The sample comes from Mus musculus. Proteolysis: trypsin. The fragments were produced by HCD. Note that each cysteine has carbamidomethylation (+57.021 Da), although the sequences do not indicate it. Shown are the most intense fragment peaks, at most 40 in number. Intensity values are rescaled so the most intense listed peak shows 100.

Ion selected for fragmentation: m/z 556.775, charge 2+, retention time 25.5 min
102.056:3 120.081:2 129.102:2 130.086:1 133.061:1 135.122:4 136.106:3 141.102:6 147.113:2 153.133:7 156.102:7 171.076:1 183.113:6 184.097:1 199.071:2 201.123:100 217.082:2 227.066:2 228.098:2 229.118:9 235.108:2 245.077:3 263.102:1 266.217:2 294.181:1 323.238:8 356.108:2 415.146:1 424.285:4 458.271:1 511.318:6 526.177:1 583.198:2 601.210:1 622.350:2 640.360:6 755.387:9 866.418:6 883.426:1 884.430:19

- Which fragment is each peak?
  {"y1 +K[+6.0201]": 153.133, "y2 +L": 266.217, "y3 +G": 323.238, "y4 +T": 424.285, "y5 +S": 511.318, "y6 +E": 640.360, "y7 +D": 755.387, "y8 +E": 884.430, "b2 +DI": 229.118, "y1-H2O": 135.122, "y1-NH3": 136.106, "y6-H2O": 622.350, "y8-H2O": 866.418, "a2": 201.123, "internal-ES-H2O": 199.071, "internal-ES": 217.082, "internal-ED-H2O": 227.066, "internal-ED": 245.077, "imm(E)": 102.056}

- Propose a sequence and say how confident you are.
  DIEDESTGLK[+6.0201]
Estimated confidence: high, 99%